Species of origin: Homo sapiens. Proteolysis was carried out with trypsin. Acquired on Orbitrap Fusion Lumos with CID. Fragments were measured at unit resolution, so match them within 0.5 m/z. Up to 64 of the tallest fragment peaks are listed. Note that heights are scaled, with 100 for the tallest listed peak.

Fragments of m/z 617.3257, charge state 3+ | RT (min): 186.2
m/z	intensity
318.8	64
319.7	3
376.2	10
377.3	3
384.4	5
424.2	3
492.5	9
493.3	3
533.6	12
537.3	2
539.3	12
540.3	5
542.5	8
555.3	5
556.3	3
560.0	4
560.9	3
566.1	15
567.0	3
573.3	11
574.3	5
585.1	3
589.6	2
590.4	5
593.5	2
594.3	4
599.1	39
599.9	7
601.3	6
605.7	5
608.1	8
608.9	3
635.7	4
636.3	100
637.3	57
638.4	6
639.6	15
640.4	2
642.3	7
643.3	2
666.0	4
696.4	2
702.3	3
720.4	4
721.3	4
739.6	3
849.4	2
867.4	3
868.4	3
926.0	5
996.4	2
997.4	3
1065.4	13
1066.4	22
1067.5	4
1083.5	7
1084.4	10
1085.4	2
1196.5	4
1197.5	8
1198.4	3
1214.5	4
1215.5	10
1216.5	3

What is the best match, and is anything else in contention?
ISATSIFFESMPYK[+229.1629] [99%]

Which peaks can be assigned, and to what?
376.2 [y1]; 539.3 [y2]; 636.3 [y3]; 318.8 [y3++]; 492.5 [y6++]; 566.1 [y7++]; 639.6 [y8++]; 573.3 [b6]; 720.4 [b7]; 867.4 [b8]; 996.4 [b9]; 1083.5 [b10]; 542.5 [b10++]; 1214.5 [b11]; 555.3 [b6-H2O]; 702.3 [b7-H2O]; 849.4 [b8-H2O]; 1065.4 [b10-H2O]; 1196.5 [b11-H2O]; 599.1 [b11-H2O++]; 377.3 [y1 M+1]; 540.3 [y2 M+1]

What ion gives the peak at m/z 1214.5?
It is b11 at m/z 1214.5: the first 11 residues (ISATSIFFESM), charge 1+.

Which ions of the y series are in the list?
y1, y2, y3, y6, y7 and y8.

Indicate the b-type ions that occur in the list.
b6, b7, b8, b9, b10 and b11.